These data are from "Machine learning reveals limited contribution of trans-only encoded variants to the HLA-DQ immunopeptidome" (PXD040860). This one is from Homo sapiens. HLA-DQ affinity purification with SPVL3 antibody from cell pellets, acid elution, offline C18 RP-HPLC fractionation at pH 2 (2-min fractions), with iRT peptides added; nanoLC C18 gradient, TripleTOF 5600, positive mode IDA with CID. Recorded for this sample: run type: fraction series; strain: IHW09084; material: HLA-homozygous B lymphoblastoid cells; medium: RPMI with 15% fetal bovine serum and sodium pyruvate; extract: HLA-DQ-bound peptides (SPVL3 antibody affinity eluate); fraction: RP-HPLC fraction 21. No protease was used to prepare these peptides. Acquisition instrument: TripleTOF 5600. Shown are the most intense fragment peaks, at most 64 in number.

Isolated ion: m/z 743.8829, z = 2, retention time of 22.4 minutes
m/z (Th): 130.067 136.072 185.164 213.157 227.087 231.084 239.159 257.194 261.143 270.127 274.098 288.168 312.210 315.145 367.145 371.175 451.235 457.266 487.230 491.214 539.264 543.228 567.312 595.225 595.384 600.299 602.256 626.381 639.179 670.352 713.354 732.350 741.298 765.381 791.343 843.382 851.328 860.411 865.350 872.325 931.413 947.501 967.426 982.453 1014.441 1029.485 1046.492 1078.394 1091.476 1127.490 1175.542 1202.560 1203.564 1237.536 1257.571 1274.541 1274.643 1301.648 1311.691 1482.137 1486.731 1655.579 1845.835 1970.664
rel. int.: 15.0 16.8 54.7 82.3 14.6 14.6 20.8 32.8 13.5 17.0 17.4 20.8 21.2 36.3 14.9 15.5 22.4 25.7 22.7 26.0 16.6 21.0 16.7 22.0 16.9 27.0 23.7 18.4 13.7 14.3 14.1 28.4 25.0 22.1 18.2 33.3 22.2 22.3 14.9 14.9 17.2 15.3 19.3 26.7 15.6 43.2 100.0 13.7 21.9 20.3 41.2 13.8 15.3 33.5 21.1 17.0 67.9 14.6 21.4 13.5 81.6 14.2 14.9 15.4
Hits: {"LVVEWQLQDDKN": 0.99}
Molecular formula: C66H103N17O22; Theoretical neutral mass: 1485.7464 Da; Error: +3.3 ppm; Matched intensity: 26%; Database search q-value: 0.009; Source protein: NPC intracellular cholesterol transporter 2 (NPC2, P61916); Neutral mass: 1485.751 Da; Stretches of unproven order: L1-V2, L7-Q8, D9-N12
Assignments:
491.214	y4
732.350	y6
860.411	y7
1046.492	y8
1175.542	y9
213.157	b2
843.382	y7-NH3
1257.571	y10-NH3
185.164	a2